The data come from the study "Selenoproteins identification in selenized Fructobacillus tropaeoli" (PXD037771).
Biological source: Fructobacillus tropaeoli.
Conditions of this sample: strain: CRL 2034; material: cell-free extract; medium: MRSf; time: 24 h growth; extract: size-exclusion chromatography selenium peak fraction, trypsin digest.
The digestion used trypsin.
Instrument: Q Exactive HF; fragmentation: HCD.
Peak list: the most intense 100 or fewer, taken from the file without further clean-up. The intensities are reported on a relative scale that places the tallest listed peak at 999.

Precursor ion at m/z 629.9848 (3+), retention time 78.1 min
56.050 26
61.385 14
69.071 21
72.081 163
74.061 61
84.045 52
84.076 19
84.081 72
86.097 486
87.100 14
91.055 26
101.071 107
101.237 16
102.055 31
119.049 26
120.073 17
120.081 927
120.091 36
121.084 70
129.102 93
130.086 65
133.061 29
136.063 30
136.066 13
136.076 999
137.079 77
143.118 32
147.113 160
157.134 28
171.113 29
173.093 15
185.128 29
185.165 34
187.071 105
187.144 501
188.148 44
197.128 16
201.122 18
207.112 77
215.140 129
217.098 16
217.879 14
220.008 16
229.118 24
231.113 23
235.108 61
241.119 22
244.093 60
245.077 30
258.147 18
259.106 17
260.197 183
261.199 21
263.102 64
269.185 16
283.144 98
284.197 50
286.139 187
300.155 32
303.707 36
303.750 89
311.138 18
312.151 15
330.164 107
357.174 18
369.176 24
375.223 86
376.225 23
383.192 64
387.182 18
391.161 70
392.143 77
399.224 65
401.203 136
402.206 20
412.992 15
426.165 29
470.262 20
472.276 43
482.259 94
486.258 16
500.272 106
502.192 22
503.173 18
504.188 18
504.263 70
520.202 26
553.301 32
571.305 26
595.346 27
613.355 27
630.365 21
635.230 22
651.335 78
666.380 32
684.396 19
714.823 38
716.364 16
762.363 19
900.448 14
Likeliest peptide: TLDAVIAYFDQFEDIK - secure
PTMs: none; Precursor error: +1.3 ppm; Backbone bonds with an ion: 11 of 15; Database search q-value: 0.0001; Precursor neutral mass: 1886.933 Da
Labelled peaks:
- 72.081: immonium V
- 74.061: y1++
- 84.045: immonium E-H2O
- 84.081: immonium K-NH3
- 86.097: immonium L/I
- 87.100: immonium L/I iso1
- 101.071: immonium Q
- 102.055: immonium E
- 120.081: immonium F
- 121.084: immonium F iso1
- 129.102: y1-H2O
- 130.086: y1-NH3
- 136.076: immonium Y
- 137.079: immonium Y iso1
- 143.118: int AV-CO
- 147.113: y1
- 157.134: int IA-CO
- 171.113: int AV
- 185.128: int IA
- 187.071: int DA
- 187.144: a2
- 188.148: a2 iso1
- 197.128: b2-H2O
- 201.122: int LD-CO
- 207.112: int AY-CO
- 215.140: b2
- 229.118: int LD
- 235.108: int AY
- 244.093: int DQ
- 245.077: int ED
- 260.197: y2
- 261.199: y2 iso1
- 263.102: int FD
- 283.144: int YF-CO
- 284.197: int AVI
- 286.139: int DAV
- 300.155: int LDA
- 311.138: int YF
- 312.151: b3-H2O
- 330.164: b3
- 375.223: y3
- 376.225: y3 iso1
- 383.192: b4-H2O
- 391.161: int FDQ
- 392.143: int FED
- 399.224: int LDAV
- 401.203: b4
- 402.206: b4 iso1
- 426.165: int YFD
- 472.276: a5
- 482.259: b5-H2O
- 486.258: y4-H2O
- 500.272: b5
- 504.263: y4
- 520.202: int DQFE
- 595.346: b6-H2O
- 613.355: b6
- 651.335: y5
- 666.380: b7-H2O
- 684.396: b7
- 762.363: y6-NH3